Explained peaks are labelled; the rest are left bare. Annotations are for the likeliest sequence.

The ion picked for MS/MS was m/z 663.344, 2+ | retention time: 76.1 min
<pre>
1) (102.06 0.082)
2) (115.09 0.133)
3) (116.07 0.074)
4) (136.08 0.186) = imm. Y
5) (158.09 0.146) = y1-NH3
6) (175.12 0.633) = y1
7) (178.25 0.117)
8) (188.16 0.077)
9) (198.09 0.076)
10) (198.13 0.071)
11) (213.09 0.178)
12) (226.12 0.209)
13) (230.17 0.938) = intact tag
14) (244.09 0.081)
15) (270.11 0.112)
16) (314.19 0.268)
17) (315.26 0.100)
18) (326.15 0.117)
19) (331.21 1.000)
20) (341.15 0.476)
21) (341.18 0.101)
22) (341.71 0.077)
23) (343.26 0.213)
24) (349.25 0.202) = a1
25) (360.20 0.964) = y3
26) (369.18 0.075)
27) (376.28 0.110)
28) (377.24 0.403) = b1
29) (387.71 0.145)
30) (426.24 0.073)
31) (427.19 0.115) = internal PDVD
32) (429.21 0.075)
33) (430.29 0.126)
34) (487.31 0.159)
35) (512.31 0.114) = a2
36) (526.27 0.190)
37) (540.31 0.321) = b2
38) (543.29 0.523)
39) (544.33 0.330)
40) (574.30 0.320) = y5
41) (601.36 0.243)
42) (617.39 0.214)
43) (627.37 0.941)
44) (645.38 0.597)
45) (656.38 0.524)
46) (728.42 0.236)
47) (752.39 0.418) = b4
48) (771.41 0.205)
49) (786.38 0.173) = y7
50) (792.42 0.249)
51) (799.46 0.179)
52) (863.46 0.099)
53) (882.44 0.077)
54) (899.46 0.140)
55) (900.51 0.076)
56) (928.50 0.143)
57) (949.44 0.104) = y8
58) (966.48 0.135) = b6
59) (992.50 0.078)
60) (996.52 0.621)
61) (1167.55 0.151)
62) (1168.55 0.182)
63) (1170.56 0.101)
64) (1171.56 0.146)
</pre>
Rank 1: (tmt)-FYPDVDGQR (very high)
PTMs: a TMT 6/10/11-plex tag on the N-terminus
Calculated monoisotopic mass: 1324.6615 Da
Bond coverage: 5 of 8
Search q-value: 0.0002
From protein: ABC transporter related (Dhaf_2922, B8FYM2)
Position in protein: 104-112
Species: Desulfitobacterium hafniense
Neutral mass: 1324.673 Da
Order taken from the database: P3-D4, V5-D6, G7-Q8

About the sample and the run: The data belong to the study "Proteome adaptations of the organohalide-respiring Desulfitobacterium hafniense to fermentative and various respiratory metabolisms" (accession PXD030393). The sample was taken from Desulfitobacterium hafniense DCB-2. Recorded for this sample: strain: DCB-2; material: cells; extract: OFF-Gel peptide fraction; fraction: 01. Protease: trypsin. Peptides were fragmented with HCD and the spectra were recorded on Orbitrap Fusion Lumos.